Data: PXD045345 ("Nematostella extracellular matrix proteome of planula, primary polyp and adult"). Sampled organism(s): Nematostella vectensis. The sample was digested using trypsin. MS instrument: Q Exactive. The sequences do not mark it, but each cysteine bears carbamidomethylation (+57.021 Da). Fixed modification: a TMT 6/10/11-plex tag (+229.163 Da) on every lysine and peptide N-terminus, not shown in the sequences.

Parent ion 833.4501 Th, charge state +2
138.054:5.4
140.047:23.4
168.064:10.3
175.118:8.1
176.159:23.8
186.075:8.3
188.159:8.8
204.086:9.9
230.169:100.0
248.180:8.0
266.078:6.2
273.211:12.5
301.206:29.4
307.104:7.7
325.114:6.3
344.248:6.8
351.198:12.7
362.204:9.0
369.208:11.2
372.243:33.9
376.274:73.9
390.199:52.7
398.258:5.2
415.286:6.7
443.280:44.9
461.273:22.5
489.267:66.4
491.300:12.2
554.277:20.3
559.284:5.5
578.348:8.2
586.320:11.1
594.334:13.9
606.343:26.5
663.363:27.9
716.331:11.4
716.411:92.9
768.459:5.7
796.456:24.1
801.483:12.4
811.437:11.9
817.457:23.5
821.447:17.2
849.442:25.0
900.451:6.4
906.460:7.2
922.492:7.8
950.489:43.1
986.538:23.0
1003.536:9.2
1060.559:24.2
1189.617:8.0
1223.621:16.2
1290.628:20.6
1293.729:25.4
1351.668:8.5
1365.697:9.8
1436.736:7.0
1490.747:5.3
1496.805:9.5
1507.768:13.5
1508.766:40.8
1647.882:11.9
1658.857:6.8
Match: AAAYGWTPQDK (confidence 99%)
Modifications: only the fixed ones
Chemical formula: C71[13C]8H118N16[15N]2O21
Precursor mass error: -4.3 ppm
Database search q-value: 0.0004
Species: Nematostella vectensis
Order not shown by the fragments: P8-Q9
Marked peaks: tag ion at 230.169, a1 at 273.211, b1 at 301.206, a2 at 344.248, b2 at 372.243, y1 at 376.274, a3 at 415.286, b3 at 443.280, y2 at 491.300, a4 at 578.348, b4 at 606.343, b5 at 663.363, y4 at 716.411, y5 at 817.457, a6 at 821.447, b6 at 849.442, a7 at 922.492, b7 at 950.489, y6 at 1003.536, y7 at 1060.559, y8 at 1223.621, b10 at 1290.628, y10 at 1365.697